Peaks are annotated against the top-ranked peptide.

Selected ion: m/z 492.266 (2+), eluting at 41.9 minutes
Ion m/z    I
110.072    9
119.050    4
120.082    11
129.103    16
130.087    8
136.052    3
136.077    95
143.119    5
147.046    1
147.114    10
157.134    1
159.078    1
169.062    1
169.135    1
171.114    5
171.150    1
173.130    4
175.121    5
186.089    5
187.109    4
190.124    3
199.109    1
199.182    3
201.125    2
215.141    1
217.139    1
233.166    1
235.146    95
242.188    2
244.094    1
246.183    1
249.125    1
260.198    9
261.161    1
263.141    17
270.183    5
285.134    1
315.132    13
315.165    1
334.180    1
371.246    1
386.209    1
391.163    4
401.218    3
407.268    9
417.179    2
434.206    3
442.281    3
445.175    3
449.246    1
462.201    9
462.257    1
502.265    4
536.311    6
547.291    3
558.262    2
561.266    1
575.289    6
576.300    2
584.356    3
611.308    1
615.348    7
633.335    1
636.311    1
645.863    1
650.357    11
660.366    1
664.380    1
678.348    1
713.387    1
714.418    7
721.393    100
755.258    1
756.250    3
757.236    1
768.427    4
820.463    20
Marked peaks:
ion	m/z
y1	147.114
y2	260.198
y3	407.268
y4	536.311
y5	650.357
y6	721.393
y7	820.463
b2	263.141
b3	334.180
y1-H2O	129.103
y1-NH3	130.087
y2-H2O	242.188
y5-NH3	633.335
a2	235.146
int(VA-CO)	143.119
int(VA)	171.114
int(AN)	186.089
int(FL-CO)	233.166
int(NE)	244.094
int(FL)	261.161
int(ANE)	315.132
int(NEF)	391.163
int(ANEF)	462.201
imm. F	120.082
imm. Y	136.077
Leading candidate: YVANEFLK [0.99]
Theoretical neutral mass: 982.5124 Da
Explained intensity: 78%
Bond coverage: 7 of 7
Protein: Fibroleukin (FGL2, Q14314)
Precursor neutral mass: 982.517 Da
Order not shown by the fragments: none

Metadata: The sample comes from Homo sapiens. Method used for fragmentation: HCD.